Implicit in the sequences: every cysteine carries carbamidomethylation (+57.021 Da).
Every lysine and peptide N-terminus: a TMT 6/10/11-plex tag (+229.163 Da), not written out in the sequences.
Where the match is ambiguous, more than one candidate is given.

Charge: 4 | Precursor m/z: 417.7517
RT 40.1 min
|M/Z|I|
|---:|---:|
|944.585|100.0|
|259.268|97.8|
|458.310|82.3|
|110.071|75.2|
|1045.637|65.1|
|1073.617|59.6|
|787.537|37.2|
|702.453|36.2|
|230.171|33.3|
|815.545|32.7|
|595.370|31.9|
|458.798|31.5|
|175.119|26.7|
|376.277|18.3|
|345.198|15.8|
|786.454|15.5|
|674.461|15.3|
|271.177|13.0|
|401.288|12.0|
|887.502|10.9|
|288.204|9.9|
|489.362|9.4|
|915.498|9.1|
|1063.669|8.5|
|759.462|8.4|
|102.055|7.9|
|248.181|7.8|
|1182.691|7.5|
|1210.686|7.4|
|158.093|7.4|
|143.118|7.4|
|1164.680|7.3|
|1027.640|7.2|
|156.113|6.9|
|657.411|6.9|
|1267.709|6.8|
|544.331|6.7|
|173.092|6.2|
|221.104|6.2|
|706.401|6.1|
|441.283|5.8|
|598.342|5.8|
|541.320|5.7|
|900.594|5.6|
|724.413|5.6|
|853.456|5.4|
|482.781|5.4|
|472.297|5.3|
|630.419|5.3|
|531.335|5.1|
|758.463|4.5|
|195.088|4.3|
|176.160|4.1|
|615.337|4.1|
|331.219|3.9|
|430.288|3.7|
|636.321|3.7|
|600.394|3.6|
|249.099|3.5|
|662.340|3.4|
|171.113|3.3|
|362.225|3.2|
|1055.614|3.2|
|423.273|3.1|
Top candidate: TKYETELGLR (0.85) or anything else (0.15)
Mods: only the fixed ones
Share of listed intensity explained: 18%
Stretches of unproven order: K2-T5, L7-G8
Peaks accounted for: 175.119 is y1, 288.204 is y2, 458.310 is y4, 331.219 is b1, 541.320 is b5 2+, 158.093 is y1-NH3, 271.177 is y2-NH3, 441.283 is y4-NH3, 102.055 is E immonium, 230.171 is tag ion

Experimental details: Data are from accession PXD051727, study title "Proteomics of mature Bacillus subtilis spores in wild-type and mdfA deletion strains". The specimen is from Bacillus subtilis PY79. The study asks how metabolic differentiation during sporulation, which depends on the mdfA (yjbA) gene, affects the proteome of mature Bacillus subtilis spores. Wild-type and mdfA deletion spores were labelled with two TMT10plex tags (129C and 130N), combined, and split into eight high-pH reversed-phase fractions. Experimental condition: strain: PY79; material: mature spores; extract: high pH reversed-phase peptide fraction; fraction: 3. Digestion: trypsin. Instrument = Orbitrap Fusion.